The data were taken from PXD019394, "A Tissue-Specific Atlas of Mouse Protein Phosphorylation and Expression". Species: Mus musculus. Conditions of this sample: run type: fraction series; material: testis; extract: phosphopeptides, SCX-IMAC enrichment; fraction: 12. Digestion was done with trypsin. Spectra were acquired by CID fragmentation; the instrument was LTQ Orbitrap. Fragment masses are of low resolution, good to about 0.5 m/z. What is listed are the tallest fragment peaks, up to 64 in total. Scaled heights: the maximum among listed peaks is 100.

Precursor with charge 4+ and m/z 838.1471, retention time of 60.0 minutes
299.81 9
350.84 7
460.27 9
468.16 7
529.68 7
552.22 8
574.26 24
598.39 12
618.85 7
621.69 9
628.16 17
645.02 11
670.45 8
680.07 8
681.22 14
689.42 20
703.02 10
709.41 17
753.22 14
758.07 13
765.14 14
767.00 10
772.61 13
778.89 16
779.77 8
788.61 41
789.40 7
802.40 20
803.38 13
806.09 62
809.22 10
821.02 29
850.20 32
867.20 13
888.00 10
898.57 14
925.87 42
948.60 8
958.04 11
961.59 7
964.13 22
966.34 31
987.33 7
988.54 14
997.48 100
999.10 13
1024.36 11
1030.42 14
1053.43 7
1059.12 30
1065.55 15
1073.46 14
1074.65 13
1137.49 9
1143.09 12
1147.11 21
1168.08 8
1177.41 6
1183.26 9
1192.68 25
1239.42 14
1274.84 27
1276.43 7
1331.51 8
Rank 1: VGPETEHVYDDDFFQKLDGVANALDNVDAR, probability 99%
PTMs: none; Explained intensity: 35%; Backbone bonds with an ion: 10 of 29; Protein's organism: Mus musculus; Neutral mass: 3348.559 Da; Stretches of unproven order: V1-G2, P3-D11, D12-F14, Q15-V20, V27-R30
Peak identities: y4 (460.27); y10 2+ (529.68); y5 (574.26); b11 2+ (621.69); y6 (689.42); b21 3+ (788.61); y7 (802.40); y7 isotope (803.38); y16 2+ (850.20); b24 3+ (888.00); y9 (987.33); y18 2+ or b27 3+ (997.48); y28 3+ (1065.55); b20-H2O 2+ (1137.49); b22 2+ (1239.42); b23 2+ (1274.84); b24 2+ (1331.51)